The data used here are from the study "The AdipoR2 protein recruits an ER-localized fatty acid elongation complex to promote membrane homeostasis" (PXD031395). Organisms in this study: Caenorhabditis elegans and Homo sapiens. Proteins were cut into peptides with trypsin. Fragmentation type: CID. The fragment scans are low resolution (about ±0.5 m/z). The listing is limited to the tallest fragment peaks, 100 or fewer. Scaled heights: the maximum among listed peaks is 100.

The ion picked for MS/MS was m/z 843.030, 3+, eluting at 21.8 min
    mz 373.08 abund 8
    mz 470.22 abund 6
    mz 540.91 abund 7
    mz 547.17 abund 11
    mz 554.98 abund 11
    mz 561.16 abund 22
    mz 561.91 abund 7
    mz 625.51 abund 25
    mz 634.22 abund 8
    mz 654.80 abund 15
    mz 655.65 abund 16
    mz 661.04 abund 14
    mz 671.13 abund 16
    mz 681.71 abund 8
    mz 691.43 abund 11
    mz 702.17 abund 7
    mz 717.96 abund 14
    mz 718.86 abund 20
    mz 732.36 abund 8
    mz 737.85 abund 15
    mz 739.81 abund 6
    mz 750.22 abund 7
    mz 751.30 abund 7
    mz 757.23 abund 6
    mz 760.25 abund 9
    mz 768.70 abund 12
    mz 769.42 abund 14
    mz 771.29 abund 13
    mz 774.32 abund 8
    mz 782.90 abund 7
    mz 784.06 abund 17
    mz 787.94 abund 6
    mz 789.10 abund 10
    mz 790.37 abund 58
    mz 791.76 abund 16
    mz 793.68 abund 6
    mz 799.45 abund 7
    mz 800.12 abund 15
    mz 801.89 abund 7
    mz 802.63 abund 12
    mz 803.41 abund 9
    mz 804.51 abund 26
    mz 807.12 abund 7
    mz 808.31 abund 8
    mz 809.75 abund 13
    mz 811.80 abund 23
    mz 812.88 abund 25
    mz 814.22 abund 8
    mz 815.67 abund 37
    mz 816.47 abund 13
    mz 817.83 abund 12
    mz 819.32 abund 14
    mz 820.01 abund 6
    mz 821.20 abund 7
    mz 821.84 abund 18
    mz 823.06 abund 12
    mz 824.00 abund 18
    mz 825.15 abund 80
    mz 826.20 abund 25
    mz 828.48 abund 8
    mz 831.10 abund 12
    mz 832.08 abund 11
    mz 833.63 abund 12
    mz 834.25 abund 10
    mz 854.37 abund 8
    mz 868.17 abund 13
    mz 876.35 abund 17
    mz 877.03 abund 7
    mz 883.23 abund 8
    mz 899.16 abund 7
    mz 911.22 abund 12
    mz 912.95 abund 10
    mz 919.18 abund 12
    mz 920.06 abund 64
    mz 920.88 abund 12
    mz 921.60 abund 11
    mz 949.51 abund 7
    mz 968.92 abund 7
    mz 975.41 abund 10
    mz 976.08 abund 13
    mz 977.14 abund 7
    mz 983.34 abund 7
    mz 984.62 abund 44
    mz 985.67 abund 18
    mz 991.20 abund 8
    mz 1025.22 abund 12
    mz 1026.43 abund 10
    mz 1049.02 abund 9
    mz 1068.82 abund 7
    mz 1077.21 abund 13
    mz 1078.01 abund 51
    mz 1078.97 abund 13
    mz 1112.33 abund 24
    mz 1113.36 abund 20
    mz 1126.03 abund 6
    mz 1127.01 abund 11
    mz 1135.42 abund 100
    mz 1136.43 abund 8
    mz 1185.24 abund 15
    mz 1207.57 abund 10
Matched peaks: b4 (373.08); y12 2+ (661.04); y7-NH3 (750.22); y22 3+ (790.37); b16 2+ (815.67); y16 2+ (876.35); y17 2+ (920.06); y18 2+ (984.62); y19 2+ (1049.02); y21 2+ (1135.42)
Best hit: ASVDGEESQSTDAKPQEM[+15.9949]SADAEK selected as M+1 - 45%; ASVDGEESQSTDAKPQ[+0.9840]EM[+15.9949]SADAEK - 25%
The extra dalton could be deamidation or an isotope peak.
Precursor neutral mass: 2526.068 Da (M+1 peak)